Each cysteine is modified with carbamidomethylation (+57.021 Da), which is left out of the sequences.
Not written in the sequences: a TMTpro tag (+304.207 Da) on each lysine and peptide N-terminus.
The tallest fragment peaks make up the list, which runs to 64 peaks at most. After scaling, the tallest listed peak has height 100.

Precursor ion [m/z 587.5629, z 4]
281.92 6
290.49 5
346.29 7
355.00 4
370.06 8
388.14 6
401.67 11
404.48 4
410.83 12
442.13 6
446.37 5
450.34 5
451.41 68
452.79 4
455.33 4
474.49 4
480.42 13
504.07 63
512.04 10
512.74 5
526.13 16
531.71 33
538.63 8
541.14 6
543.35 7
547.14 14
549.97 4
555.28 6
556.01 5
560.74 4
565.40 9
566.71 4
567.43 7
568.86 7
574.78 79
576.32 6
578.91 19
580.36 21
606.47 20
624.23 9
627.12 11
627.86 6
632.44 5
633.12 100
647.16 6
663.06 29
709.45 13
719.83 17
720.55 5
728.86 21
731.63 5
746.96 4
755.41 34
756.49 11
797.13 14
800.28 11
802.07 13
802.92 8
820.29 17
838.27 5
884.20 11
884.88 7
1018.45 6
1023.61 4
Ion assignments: 442.13 b1, 451.41 y1, 480.42 b10(3+), 504.07 b11(3+), 547.14 b12(3+), 568.86 y7(2+), 580.36 y2, 606.47 b8(2+), 632.44 b3-H2O, 633.12 b14(3+), 663.06 b9(2+), 709.45 y3, 719.83 b10(2+), 755.41 b11(2+), 820.29 b12(2+) or y4-H2O, 1023.61 y6
Candidate sequences:
  HHAAYVNNLNAT[+27.9949]EEK (prob. 90%)
Modified residues: formylation on T12
Calculated mass: 2346.2214 Da
Precursor error: +0.5 ppm
Explained intensity: 48%
Bond coverage: 8 of 14
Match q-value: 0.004
Measured neutral mass: 2346.222 Da

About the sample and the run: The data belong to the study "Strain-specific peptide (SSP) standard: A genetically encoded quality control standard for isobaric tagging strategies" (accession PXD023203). Species of origin: Mus musculus. Conditions of this sample: material: liver; mixed channels: liver from 8 mouse strains (129S1/SvImJ, A/J, C57BL/6J, CAST/EiJ, NOD/ShiLtJ, NZO/HlLtJ, PWK/PhJ, WSB/EiJ). The proteins had been digested by trypsin. Instrument used: Orbitrap Eclipse. Fragmentation used: CID. Fragment masses are of low resolution, good to about 0.5 m/z.